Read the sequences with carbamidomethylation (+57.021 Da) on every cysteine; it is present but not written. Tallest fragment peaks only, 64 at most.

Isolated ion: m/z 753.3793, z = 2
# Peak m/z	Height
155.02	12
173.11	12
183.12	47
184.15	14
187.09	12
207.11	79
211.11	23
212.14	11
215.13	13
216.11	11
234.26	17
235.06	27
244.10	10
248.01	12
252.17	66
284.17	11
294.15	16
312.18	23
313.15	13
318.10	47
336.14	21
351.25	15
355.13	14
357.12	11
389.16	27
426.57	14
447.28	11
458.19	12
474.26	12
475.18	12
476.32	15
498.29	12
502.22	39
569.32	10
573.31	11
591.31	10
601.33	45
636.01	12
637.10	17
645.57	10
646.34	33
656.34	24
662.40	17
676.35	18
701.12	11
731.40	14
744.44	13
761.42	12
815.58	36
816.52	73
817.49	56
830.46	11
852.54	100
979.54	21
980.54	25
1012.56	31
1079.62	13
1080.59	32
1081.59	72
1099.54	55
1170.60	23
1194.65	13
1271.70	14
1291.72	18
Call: SFTASCPVSAFVPK(+8.01)
Match probability: 99%
Other possibilities: nothing close
Mods: a heavy SILAC label on K14
Precursor mass error: -2.3 ppm
Bonds covered: 11 of 13
From protein: Oxaloacetate tautomerase FAHD1, mitochondrial (FAHD1, Q6P587)
Protein's organism: Homo sapiens
Order not shown by the fragments: S1-F2, P7-V8
Ion assignments: 155.02 y(1), 207.11 a(2), 235.06 b(2), 252.17 y(2), 318.10 b(3)-H2O, 336.14 b(3), 351.25 y(3), 389.16 b(4)-H2O, 498.29 y(4), 569.32 y(5), 656.34 y(6), 744.44 p-H2O++, 852.54 y(8), 1012.56 y(9), 1099.54 y(10), 1170.60 y(11), 1271.70 y(12)

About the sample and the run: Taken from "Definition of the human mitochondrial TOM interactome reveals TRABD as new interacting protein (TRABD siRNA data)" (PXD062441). Sample species: Homo sapiens. Experimental condition: strain: HEK293 Flp-In T-REx; material: whole cell lysate; medium: SILAC DMEM high glucose with 10% dialyzed FBS; time: 72 h after siRNA transfection; silac mix: TRABD siRNA versus non-targeting siRNA. Proteolysis was carried out with trypsin. How were the spectra acquired? On Orbitrap Ascend, using HCD. Fragments were measured at unit resolution, so match them within 0.5 m/z.